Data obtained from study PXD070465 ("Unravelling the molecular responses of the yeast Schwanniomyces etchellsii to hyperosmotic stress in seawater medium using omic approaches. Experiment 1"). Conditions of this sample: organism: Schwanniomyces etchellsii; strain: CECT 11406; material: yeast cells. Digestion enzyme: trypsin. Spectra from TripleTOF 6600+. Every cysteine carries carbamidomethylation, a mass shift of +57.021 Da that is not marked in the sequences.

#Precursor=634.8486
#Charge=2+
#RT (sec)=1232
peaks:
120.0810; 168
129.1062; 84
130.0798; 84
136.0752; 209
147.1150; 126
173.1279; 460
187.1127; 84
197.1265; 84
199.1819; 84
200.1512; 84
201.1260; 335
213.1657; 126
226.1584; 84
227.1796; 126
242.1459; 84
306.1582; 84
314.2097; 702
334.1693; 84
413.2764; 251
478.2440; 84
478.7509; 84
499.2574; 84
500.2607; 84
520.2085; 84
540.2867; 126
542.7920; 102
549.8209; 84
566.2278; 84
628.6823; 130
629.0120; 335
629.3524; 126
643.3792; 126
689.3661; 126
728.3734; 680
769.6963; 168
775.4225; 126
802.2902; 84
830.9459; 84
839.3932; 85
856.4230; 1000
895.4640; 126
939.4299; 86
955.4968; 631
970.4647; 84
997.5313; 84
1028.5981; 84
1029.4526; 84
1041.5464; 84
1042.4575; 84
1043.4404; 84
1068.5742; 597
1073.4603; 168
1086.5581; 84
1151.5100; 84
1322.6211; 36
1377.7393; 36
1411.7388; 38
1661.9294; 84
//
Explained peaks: {"147.1150": "y1 +K", "540.2867": "y4 +MYV", "728.3734": "y6 +ST", "856.4230": "y7 +Q", "955.4968": "y8 +V", "478.2440": "y8++", "1068.5742": "y9 +L", "201.1260": "b2 +SI", "314.2097": "b3 +L", "413.2764": "b4 +V", "839.3932": "y7-NH3", "173.1279": "a2", "136.0752": "imm Y"}
Assignment: SILVQSTMYVK
Confidence: confident
PTMs: none
Elemental formula: C57H97N13O17S
Calculated monoisotopic mass: 1267.6846 Da
Mass error: -1.5 ppm
Share of listed intensity explained: 54%
Bonds covered: 6 of 10
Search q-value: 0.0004